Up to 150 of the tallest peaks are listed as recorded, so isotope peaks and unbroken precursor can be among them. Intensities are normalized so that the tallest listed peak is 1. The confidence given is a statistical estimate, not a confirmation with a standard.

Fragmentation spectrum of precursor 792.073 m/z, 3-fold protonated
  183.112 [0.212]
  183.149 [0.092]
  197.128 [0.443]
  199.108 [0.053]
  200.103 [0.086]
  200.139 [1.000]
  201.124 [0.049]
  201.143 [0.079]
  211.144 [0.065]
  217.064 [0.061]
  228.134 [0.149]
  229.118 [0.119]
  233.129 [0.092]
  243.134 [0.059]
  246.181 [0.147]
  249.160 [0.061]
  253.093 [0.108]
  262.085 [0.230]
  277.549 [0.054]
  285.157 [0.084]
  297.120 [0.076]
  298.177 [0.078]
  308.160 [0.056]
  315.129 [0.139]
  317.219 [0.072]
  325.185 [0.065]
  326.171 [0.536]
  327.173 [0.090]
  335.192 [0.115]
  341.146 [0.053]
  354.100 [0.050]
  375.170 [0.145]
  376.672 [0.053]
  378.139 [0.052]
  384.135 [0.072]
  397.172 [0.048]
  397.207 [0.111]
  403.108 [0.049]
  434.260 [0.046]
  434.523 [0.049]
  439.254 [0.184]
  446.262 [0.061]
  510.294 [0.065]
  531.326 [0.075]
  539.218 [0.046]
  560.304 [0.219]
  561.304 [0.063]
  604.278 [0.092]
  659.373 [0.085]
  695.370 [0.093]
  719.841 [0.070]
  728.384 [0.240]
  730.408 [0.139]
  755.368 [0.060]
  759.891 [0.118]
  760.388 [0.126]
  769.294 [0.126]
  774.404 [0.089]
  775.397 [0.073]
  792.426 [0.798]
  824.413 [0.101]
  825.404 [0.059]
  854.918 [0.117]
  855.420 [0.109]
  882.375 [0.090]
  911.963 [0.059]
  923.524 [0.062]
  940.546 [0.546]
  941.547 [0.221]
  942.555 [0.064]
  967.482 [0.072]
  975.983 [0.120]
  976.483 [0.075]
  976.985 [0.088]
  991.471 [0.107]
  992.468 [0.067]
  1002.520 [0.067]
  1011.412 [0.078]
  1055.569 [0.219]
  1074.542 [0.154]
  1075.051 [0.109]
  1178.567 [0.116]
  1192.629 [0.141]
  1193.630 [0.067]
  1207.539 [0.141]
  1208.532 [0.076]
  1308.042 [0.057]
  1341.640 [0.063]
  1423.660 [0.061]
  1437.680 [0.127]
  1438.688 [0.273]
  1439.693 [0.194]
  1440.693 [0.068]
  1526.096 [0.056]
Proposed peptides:
#1 NLPVEIAQADMHDPIAVNEAVK | 99%
Chemical formula: C103H168N28O34S | Matched intensity: 49% | Cleavages seen: 15 of 21 | Source protein: Dihydroflavonol 4-reductase family (CT1931, Q8KB60) | Residues: 48-69 | Taxon: Chlorobaculum tepidum | Order taken from the database: N1-L2, E5-I6, A7-Q8, D10-M11, P14-I15, V21-K22
Peak labels: a2 200.139 | a2 13C 201.143 | b2 228.134 | y2 246.181 | AVN internal 285.157 | b3-NH3 308.160 | QAD internal 315.129 | y3 317.219 | b3 325.185 | PVE internal 326.171 | PVE internal 13C 327.173 | DMH internal 384.135 | DPIA internal 397.207 | LPVE internal 439.254 | y4 446.262 | PVEIA internal 510.294 | y5 560.304 | y5 13C 561.304 | y6 659.373 | y7 730.408 | y14 2+ 755.368 | y16 2+ 854.918 | y16 2+ 13C 855.420 | y9-NH3 923.524 | y9 940.546 | y9 13C 941.547 | y9 13C2 942.555 | y18 2+ 975.983 | y18 2+ 13C 976.483 | y18 2+ 13C2 976.985 | y10 1055.569 | y11 1192.629 | y11 13C 1193.630 | y13 1438.688 | y13 13C 1439.693 | y13 13C2 1440.693

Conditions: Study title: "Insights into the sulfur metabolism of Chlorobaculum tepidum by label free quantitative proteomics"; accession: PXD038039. Sample from Chlorobaculum tepidum TLS. The sample: material: whole cell lysate; time: 20 hours post incubation. Cleavage enzyme: trypsin. The technique used to fragment the peptides was HCD.